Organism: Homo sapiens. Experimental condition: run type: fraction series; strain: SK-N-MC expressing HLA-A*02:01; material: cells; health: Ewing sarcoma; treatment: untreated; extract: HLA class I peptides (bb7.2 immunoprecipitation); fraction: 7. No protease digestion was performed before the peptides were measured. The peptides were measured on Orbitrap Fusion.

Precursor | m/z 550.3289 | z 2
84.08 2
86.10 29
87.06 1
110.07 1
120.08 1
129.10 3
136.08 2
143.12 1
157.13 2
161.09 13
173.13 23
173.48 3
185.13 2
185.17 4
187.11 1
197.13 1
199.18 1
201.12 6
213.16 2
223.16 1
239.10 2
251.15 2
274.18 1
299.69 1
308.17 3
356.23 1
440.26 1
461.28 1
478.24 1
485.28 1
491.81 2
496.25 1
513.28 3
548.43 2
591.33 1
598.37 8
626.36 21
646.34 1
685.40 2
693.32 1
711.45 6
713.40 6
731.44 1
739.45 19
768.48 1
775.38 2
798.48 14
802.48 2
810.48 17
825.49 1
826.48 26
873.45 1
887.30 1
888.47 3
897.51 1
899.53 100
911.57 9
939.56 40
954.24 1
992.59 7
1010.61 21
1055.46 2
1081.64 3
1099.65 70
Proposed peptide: SLPARTSIIAA
Reliability: 99%
Modifications: none; Chemical formula: C48H86N14O15; Calculated mass: 1098.6397 Da; Precursor mass error: +3.2 ppm; Bond coverage: 8 of 10; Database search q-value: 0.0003; Protein match: DNA helicase MCM8 (MCM8, Q9UJA3); Species: Homo sapiens; Residues whose order the peaks leave open: S1-L2, R5-T6
Fragment assignments:
- y9, 899.53
- precursor, 1099.65
- b9, 939.56
- L/I immonium, 86.10
- b8, 826.48
- a2, 173.13
- b6, 626.36
- b10, 1010.61
- a8, 798.48
- y2, 161.09
- a9, 911.57
- a6, 598.37
- b10-H2O, 992.59
- b2, 201.12
- b7, 713.40
- internal PARTS, 513.28
- a7, 685.40
- internal IA, 185.13
- y8, 802.48
- internal IA-CO, 157.13
- y7, 731.44
- b9-H2O 2+, 461.28
- y3, 274.18